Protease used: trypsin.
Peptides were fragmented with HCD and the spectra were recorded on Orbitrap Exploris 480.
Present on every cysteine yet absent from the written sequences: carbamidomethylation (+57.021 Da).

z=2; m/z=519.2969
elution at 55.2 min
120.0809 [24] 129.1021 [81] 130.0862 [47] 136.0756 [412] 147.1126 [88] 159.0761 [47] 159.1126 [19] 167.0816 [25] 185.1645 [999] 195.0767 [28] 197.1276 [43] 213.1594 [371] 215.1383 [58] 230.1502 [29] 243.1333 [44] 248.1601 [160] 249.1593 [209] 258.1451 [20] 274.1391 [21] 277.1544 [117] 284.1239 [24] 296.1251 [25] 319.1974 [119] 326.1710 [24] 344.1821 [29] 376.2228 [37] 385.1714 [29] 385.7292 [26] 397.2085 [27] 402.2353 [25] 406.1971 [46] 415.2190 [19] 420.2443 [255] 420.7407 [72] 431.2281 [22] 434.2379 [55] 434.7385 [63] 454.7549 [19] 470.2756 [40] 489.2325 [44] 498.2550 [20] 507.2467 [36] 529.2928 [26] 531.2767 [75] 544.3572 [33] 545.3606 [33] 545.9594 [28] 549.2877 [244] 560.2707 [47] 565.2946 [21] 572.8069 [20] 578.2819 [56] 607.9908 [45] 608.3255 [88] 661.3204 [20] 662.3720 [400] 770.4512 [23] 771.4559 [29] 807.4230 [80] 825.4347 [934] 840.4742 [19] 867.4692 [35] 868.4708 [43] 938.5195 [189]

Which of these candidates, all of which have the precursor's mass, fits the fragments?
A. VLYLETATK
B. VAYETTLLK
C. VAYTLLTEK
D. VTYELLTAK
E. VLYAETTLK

A: VLYLETATK.

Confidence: confident
Fragment annotation:
| m/z | ion |
|---|---|
| 129.1021 | y1-H2O |
| 130.0862 | y1-NH3 |
| 136.0756 | immonium Y |
| 147.1126 | y1 |
| 185.1645 | a2 |
| 213.1594 | b2 |
| 215.1383 | LE-CO internal |
| 230.1502 | y2-H2O |
| 243.1333 | LE internal |
| 248.1601 | y2 |
| 249.1593 | LY-CO internal |
| 274.1391 | TAT internal |
| 277.1544 | LY internal |
| 319.1974 | y3 |
| 326.1710 | LET-H2O internal |
| 344.1821 | LET internal |
| 376.2228 | b3 |
| 402.2353 | y4-H2O |
| 406.1971 | YLE internal |
| 415.2190 | LETA internal |
| 420.2443 | y4 |
| 507.2467 | YLET internal |
| 531.2767 | y5-H2O |
| 549.2877 | y5 |
| 662.3720 | y6 |
| 807.4230 | y7-H2O |
| 825.4347 | y7 |
| 938.5195 | y8 |